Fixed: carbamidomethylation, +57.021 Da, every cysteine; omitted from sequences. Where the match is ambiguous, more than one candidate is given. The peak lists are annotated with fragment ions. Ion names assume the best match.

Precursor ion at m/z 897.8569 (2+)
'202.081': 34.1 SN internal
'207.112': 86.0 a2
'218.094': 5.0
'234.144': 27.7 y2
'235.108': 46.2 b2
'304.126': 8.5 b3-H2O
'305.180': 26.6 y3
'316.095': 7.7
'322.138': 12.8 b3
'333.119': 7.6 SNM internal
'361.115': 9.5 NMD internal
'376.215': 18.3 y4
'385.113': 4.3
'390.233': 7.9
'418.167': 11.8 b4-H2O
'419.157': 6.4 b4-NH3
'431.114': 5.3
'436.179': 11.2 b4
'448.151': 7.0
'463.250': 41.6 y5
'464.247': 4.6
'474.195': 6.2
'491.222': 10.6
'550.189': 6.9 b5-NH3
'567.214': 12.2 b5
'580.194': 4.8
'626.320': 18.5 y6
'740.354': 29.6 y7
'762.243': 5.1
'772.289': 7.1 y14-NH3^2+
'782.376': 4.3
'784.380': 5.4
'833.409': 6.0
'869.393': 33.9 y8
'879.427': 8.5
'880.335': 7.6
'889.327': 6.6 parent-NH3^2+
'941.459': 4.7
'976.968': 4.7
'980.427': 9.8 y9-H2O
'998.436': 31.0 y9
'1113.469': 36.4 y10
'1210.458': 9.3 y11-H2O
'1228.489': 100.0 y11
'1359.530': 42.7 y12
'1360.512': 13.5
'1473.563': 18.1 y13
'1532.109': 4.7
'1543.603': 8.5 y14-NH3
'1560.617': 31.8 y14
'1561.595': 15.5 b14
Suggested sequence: SFSNMDDEENYSAASK
Confidence in the match: firm
Close rivals: none
PTMs: none
Molecular formula: C73H107N19O32S
Calculated mass: 1793.7050 Da
Share of listed intensity explained: 86%
Cleavages seen: 13 of 15
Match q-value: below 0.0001
Neutral mass: 1793.699 Da

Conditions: The sample is from Cricetulus griseus. Sample conditions: strain: CHO-K1 (monoclonal antibody producing); material: cells; medium: SFM-II; treatment: temperature shift to 31 °C. For digestion, trypsin was used. Fragmentation was carried out by HCD, with Orbitrap Eclipse as the instrument.